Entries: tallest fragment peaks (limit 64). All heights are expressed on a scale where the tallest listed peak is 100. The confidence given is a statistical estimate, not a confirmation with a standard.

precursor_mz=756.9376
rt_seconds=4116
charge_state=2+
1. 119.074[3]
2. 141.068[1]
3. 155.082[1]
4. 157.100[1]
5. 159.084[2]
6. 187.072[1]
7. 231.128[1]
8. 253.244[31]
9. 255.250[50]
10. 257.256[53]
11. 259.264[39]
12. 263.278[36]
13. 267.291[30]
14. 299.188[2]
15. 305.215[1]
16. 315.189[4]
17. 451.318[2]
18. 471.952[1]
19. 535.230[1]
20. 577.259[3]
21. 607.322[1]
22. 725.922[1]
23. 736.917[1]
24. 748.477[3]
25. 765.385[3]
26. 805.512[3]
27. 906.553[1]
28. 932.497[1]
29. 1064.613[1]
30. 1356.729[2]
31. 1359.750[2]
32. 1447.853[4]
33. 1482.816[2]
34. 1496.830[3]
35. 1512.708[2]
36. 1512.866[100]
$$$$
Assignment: [TMTpro]-C[Carbamidomethyl]AATGPSIK[TMTpro]
Confidence: 65%
Peak identities: 305.215 tag ion; 451.318 y1; 607.322 b3; 748.477 y4; 765.385 b5; 805.512 y5; 906.553 y6; 1512.866 parent

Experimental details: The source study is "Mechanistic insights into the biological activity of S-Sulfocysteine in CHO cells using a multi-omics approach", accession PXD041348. Derived from Cricetulus griseus. The sample: run type: fraction series; strain: CHO-K1 GS; material: cells; extract: tryptic peptides, high pH reversed-phase fraction; fraction: fraction 3. Digestion enzyme: trypsin. The experiment used timsTOF Pro as its mass spectrometer.